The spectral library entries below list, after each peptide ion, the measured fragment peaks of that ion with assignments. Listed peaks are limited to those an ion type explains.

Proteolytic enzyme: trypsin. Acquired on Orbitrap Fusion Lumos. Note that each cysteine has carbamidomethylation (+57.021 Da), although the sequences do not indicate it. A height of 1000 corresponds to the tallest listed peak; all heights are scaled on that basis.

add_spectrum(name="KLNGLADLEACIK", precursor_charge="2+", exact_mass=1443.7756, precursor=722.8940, m_z=[101.107,129.102,130.086,133.043,147.113,172.071,214.191,224.175,228.134,232.074,242.186,260.196,285.155,338.218,339.201,356.228,358.160,396.224,413.247,420.226,429.196,491.263,498.337,526.331,597.370,620.305,695.369,712.396,733.389,825.488,848.417,919.453,954.523,1007.544,1025.560,1032.537,1089.558,1168.561,1203.601,1316.683,1444.778], y=[45,590,73,116,146,32,45,63,33,36,103,104,91,39,61,37,28,38,28,186,37,267,49,61,42,116,23,138,196,60,181,440,127,35,151,99,254,55,479,103,1000], assignment=["a1+","y1-H2O+","y1-NH3+","imm(C(cam))","y1+","int. NG","a2+","b2-H2O+","int. LN","int. AC","b2+","y2+","int. LNG","b3-H2O+","b3-NH3+","b3+","int. DLE","b4-NH3+","b4+","y3+","int. ADLE","y4+","a5+","b5+","b6+","y5+","b7-NH3+","b7+","y6+","b8+","y7+","y8+","b9+","b10-H2O+","b10+","y9+","y10+","b11-NH3+","y11+","y12+","precursor+"])
Match probability: 0.99

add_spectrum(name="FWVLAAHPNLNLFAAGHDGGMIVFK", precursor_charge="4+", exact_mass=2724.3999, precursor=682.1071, m_z=[110.071,120.081,129.102,130.086,147.113,159.091,185.165,209.103,212.102,213.160,280.140,284.197,294.181,306.159,325.188,334.155,393.247,601.805,680.019,751.413,866.444,930.504,1003.508,1060.529,1131.546,1132.575,1202.599,1349.686,1900.967,2293.189,2392.255], y=[282,1000,207,100,178,165,72,61,62,72,65,78,374,733,50,646,83,51,54,200,225,171,156,367,114,76,206,47,877,183,506], assignment=["imm(H)","imm(F)","y1-H2O+","y1-NH3+","y1+","imm(W)","int. VL-CO","int. AH","int. PN","int. VL","int. AAH","int. VLA","y2+","a2+","int. PNL","b2+","y3+","y12++","y19+++","y7+","y8+","b17++","y9+","y10+","y11+","b10-NH3+","y12+","y13+","y18+","y22+","y23+"])
Match probability: 0.99

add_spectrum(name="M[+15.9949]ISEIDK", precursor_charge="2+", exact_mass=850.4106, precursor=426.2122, m_z=[102.055,129.102,130.086,147.113,189.087,197.128,217.081,229.119,233.131,244.129,245.113,261.127,262.139,284.160,312.154,330.165,340.151,348.157,358.160,375.223,413.203,417.703,445.193,486.257,504.271,526.286,591.297,704.385], y=[40,453,370,578,70,63,263,114,986,144,57,138,805,45,131,55,221,54,101,341,121,44,55,117,85,52,1000,125], assignment=["imm(E)","y1-H2O+","y1-NH3+","y1+","int. SE-CO","b2-CH4SO+","int. SE","int. ID","a2+","y2-H2O+","y2-NH3+","b2+","y2+","b3-CH4SO+","int. ISE-H2O","int. ISE","int. EID-H2O","b3+","int. EID","y3+","b4-CH4SO+","precursor-NH3++","int. SEID","y4-H2O+","y4+","b5-CH4SO+","y5+","y6+"])
Match probability: 0.99